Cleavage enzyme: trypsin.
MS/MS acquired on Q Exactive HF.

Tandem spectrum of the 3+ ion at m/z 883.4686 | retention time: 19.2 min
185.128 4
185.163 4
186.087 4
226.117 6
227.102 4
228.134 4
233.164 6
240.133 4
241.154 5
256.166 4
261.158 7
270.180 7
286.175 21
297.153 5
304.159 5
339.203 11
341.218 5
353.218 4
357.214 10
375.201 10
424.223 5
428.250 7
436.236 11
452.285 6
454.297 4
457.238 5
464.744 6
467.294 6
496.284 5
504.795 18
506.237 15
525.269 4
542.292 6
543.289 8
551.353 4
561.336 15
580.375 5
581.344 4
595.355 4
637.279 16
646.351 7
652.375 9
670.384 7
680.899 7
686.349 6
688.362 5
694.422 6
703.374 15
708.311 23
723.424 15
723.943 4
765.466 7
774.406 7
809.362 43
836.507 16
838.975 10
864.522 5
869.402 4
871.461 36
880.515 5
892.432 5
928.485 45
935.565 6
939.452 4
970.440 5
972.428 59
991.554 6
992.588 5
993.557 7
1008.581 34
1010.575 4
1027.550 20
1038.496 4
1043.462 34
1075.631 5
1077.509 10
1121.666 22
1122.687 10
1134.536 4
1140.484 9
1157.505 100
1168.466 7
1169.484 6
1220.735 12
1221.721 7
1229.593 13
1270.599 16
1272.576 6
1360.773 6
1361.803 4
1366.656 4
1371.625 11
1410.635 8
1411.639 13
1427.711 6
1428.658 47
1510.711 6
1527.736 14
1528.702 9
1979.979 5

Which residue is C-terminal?
R = arginine.

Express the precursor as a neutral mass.
2647.384 Da, from (m/z − 1.00728) × 3.

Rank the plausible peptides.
{"AAITANKPLQIVGTINAYTAMMAER": "99%"}

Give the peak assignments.
304.16 → y2
375.20 → y3
506.24 → y4
637.28 → y5
708.31 → y6
809.36 → y7
972.43 → y8
1043.46 → y9
1157.51 → y10
1270.60 → y11
1371.63 → y12
1428.66 → y13
1527.74 → y14
256.17 → b3
357.21 → b4
428.25 → b5
542.29 → b6
670.38 → b7
880.52 → b9
1008.58 → b10
504.80 → b10++
1121.67 → b11
561.34 → b11++
1220.74 → b12
1140.48 → y10-NH3
1410.64 → y13-H2O
1411.64 → y13-NH3
1510.71 → y14-NH3
339.20 → b4-H2O
525.27 → b6-NH3
652.38 → b7-H2O
991.55 → b10-NH3
496.28 → b10-NH3++
680.90 → b14-H2O++
185.13 → internal AI
186.09 → internal AN
228.13 → internal IN
270.18 → internal IVG
286.18 → internal AIT
341.22 → internal QIV
452.29 → internal PLQI
467.29 → internal KPLQ
551.35 → internal PLQIV